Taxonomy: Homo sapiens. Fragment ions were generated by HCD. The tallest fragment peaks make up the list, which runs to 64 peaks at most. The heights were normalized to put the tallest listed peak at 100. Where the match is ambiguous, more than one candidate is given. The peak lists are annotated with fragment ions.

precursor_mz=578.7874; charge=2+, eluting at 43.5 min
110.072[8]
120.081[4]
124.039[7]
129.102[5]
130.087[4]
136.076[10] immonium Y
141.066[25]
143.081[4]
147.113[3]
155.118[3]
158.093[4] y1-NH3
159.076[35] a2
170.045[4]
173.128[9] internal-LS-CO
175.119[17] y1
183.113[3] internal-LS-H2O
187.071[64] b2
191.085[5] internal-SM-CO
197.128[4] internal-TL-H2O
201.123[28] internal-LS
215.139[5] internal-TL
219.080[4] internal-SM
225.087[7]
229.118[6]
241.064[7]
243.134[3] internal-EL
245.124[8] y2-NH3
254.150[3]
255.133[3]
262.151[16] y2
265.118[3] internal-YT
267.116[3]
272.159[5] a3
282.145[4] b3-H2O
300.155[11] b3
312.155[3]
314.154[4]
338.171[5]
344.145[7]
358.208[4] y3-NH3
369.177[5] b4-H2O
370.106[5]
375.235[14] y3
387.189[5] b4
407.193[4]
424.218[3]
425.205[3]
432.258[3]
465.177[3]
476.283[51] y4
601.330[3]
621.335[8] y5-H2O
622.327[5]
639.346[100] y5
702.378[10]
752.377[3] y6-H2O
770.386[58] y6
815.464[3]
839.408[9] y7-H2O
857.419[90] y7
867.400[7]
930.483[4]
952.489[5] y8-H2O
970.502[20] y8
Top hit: GELSMYTLSR - very strong
Modified residues: none; Molecular formula: C49H81N13O17S; Calculated mass: 1155.5594 Da; Matched intensity: 78%; Backbone bonds with an ion: 8 of 9; Protein's organism: Homo sapiens; Observed mass: 1155.560 Da